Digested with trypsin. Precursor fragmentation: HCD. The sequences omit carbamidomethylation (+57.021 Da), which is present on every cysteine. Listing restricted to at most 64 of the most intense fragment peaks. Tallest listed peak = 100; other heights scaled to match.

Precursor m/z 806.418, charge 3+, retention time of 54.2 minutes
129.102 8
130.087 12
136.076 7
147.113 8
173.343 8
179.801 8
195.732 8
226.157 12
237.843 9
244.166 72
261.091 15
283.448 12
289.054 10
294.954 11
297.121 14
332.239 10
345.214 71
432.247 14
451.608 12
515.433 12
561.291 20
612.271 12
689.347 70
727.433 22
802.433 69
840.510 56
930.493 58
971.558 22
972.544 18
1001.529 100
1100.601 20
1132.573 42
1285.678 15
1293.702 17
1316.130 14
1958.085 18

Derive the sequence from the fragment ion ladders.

Precursor m/z = 806.418, charge = 3+, neutral mass = 2416.232 Da.

y series read C-terminus first; origin at water plus a proton (19.018):
y1 147.113: +128.095 = K
y2 244.166: +97.053 = P
y3 345.214: +101.048 = T
y4 432.247: +87.033 = S
y5 561.291: +129.044 = E
y6 689.347: +128.056 = Q
y7 802.433: +113.086 = L/I
y8 930.493: +128.060 = Q
y9 1001.529: +71.036 = A
y10 1132.573: +131.044 = M
Spacing between the final y ion and MH+: 1284.67 = a gap of unknown composition

The b ions, taken from the N-terminus, build up from a proton (1.007):
b 727.433: +726.426 = a gap of unknown composition
b 840.510: +113.077 = L/I
b 971.558: +131.048 = M
b 1100.601: +129.043 = E
b 1285.678: +185.077 = a gap consistent with A + N, or G + Q

These steps get as far as [726.426]LME[185.077]MAQLQESTPK, leaving the gaps open. I and L are not distinguished.

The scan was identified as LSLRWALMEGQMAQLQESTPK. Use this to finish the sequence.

Gap 726.426 -> LSLRWA (726.418)
Gap 185.077 -> GQ (185.080)
Its calculated mass is 2416.224 Da, and the precursor gives 2416.232.

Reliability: 99%
Labelled peaks:
129.102  y1-H2O
130.087  y1-NH3
147.113  y1
226.157  y2-H2O
244.166  y2
261.091  int. ME
345.214  y3
432.247  y4
561.291  y5
689.347  y6
727.433  b6
802.433  y7
840.510  b7
930.493  y8
971.558  b8
1001.529  y9
1100.601  b9
1132.573  y10
1285.678  b11